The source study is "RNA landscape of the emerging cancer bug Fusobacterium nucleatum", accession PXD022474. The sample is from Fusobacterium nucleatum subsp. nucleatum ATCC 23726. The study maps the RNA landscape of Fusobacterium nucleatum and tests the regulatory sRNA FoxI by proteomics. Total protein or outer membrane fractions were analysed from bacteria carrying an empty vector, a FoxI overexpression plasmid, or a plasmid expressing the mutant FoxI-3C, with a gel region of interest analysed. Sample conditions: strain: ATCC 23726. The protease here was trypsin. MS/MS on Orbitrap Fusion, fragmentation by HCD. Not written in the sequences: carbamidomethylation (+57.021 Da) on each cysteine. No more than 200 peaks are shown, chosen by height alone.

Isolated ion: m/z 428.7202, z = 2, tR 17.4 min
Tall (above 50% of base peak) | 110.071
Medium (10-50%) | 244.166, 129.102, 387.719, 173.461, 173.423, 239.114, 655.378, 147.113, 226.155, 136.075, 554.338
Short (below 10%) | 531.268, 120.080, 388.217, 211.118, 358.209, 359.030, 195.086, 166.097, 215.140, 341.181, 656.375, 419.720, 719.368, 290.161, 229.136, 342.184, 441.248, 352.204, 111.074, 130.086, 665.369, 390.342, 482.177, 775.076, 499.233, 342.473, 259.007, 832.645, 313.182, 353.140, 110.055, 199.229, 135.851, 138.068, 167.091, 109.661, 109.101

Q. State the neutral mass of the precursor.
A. Result 855.426 Da; calc: (m/z − 1.00728) × 2.

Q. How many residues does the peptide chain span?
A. The peptide is 7 residues long.

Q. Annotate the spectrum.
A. 110.071 = H immonium, 244.166 = y2, 129.102 = y1-H2O, 239.114 = b2, 655.378 = y6-CH4SO, 147.113 = y1, 226.155 = y2-H2O, 211.118 = a2, 358.209 = y3, 215.140 = internal TL, 341.181 = y3-NH3, 656.375 = y6-CH4SO isotope, 419.720 = precursor-H2O(2+), 719.368 = y6, 441.248 = y4-CH4SO, 111.074 = H immonium isotope, 130.086 = y1-NH3, 499.233 = b4

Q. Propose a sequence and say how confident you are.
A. HTLM[Oxidation]NPK (prob. 0.99)

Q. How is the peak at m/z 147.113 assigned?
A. m/z 147.113 corresponds to y1, i.e. the last residue (K), charge 1+.

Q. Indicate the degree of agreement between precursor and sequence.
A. Taking 428.7209 as the calculated m/z, the error equals -1.7 ppm.